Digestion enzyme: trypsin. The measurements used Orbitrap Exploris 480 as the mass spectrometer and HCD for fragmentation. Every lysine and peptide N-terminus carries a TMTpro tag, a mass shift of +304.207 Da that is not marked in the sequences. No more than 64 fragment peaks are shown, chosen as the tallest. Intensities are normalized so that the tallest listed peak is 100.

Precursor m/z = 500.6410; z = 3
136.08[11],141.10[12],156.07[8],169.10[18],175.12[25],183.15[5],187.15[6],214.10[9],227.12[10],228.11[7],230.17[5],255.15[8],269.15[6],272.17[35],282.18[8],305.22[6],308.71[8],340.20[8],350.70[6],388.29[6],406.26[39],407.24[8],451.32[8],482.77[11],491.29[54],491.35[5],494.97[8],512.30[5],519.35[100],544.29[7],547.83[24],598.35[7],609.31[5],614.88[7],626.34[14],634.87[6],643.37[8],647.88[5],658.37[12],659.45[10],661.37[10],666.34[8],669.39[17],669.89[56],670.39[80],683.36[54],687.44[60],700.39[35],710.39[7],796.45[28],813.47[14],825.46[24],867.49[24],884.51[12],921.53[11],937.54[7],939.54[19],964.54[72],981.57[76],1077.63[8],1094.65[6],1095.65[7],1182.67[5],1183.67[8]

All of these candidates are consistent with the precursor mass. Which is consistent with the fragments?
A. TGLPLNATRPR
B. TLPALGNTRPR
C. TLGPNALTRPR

Option B. b and y ions with a match: 6 for A, 16 for B and 9 for C.

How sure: 0.99
Interpreted peaks: 141.10 PA-CO internal | 169.10 PA internal | 175.12 y1 | 255.15 y2-NH3 | 272.17 y2 | 282.18 LPA internal | 305.22 intact tag | 350.70 y6++ | 406.26 b1 | 407.24 y7++ | 482.77 y9-NH3++ | 491.29 y9++ | 491.35 a2 | 494.97 prec-NH3+++ | 512.30 y4-NH3 | 519.35 b2 | 547.83 y10++ | 614.88 b9++ | 626.34 y5-NH3 | 643.37 y5 | 659.45 a4 | 683.36 y6-NH3 | 687.44 b4 | 700.39 y6 | 796.45 y7-NH3 | 813.47 y7 | 867.49 y8-NH3 | 884.51 y8 | 964.54 y9-NH3 | 981.57 y9 | 1077.63 y10-NH3 | 1094.65 y10 | 1095.65 y10 isotope